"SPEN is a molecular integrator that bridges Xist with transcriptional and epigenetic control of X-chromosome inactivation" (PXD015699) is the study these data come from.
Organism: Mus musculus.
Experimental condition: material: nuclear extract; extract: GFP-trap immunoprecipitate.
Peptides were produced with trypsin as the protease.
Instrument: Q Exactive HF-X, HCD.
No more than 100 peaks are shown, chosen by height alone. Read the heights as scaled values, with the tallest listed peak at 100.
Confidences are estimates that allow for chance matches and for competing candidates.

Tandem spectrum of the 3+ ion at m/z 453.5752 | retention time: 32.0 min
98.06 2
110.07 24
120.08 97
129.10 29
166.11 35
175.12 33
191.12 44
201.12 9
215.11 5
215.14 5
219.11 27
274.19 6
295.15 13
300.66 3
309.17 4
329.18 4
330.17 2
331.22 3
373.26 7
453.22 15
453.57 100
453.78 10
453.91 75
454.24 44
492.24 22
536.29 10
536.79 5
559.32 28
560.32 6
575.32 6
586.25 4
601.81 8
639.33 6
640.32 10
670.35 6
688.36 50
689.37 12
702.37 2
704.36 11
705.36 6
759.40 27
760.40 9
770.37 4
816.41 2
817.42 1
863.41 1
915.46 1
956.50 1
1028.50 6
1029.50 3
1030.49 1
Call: MRGFPLGGPDRR (99%)
Mods: none
Molecular formula: C58H95N21O15S
Calculated monoisotopic mass: 1357.7037 Da
Precursor error: +0.0 ppm
Share of listed intensity explained: 61%
Observed mass: 1357.704 Da
Peak identities: 120.08 is imm(F); 166.11 is y2++; 175.12 is y1; 215.11 is y3-NH3++; 295.15 is b5++; 300.66 is y5++; 329.18 is y6++; 331.22 is y2; 453.57 is prec+++; 453.91 is prec+++ isotope; 454.24 is prec+++ 2nd isotope; 492.24 is b4; 536.29 is y10++; 536.79 is y10++ isotope; 639.33 is y6-H2O; 640.32 is y6-NH3; 702.37 is b6; 759.40 is b7; 760.40 is b7 isotope; 816.41 is b8; 1028.50 is b10; 1029.50 is b10 isotope